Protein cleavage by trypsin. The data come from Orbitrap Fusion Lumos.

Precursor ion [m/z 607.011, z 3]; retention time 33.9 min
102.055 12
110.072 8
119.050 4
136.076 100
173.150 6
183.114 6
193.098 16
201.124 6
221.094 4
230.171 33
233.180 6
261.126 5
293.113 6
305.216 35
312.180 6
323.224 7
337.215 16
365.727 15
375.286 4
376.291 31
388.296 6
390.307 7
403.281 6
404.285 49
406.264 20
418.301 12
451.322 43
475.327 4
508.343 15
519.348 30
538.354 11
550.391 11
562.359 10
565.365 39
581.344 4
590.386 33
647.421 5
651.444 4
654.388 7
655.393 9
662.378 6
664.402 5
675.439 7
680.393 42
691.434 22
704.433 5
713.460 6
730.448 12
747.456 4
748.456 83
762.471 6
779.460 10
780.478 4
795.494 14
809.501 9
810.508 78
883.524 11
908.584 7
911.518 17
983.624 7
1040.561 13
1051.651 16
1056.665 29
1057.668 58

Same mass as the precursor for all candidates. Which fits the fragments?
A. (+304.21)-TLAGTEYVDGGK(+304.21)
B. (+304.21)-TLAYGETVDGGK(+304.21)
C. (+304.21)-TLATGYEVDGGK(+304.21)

Best fit: C
Per candidate, the matched b and y ions number 10 for A, 9 for B and 12 for C.

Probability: 0.99
Fragment ions:
102.055 → imm(E)
136.076 → imm(Y)
193.098 → GY-CO internal
221.094 → GY internal
293.113 → YE internal
305.216 → intact tag
406.264 → b1
451.322 → y1
508.343 → y2
519.348 → b2
565.365 → y3
590.386 → b3
662.378 → y4-H2O
680.393 → y4
691.434 → b4
730.448 → b5-H2O
748.456 → b5
779.460 → y5
883.524 → a6
911.518 → b6
1040.561 → b7